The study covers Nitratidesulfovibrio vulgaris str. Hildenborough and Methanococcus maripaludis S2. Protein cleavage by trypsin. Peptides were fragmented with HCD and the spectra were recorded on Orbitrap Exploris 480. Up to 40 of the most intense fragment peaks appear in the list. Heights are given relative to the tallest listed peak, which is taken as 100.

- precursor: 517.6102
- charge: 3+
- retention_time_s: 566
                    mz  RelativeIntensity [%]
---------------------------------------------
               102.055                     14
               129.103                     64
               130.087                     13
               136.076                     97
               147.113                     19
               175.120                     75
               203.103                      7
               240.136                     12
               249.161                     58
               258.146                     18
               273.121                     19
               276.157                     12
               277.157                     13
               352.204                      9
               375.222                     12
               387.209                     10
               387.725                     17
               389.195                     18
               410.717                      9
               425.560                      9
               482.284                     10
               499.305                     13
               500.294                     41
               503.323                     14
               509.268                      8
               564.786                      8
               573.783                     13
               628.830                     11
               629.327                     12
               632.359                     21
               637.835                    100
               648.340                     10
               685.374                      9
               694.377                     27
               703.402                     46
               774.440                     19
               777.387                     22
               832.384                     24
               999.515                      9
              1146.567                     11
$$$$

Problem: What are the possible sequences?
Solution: YLKENEAAEKVEK
Match probability: 99%
Other contenders: none

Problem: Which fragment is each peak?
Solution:
102.06 → E immonium
129.10 → y1-H2O
130.09 → y1-NH3
136.08 → Y immonium
147.11 → y1
249.16 → a2
258.15 → y2-H2O
276.16 → y2
277.16 → b2
352.20 → y6^2+
375.22 → y3
387.73 → y7^2+
389.20 → b6^2+
425.56 → y11^3+
503.32 → y4
509.27 → y9^2+
564.79 → y10-H2O^2+
573.78 → y10^2+
628.83 → y11-H2O^2+
629.33 → b11-H2O^2+
632.36 → y5
637.84 → y11^2+
648.34 → b5
685.37 → y12-H2O^2+
694.38 → y12^2+
703.40 → y6
774.44 → y7
777.39 → b6
999.52 → y9-H2O
1146.57 → y10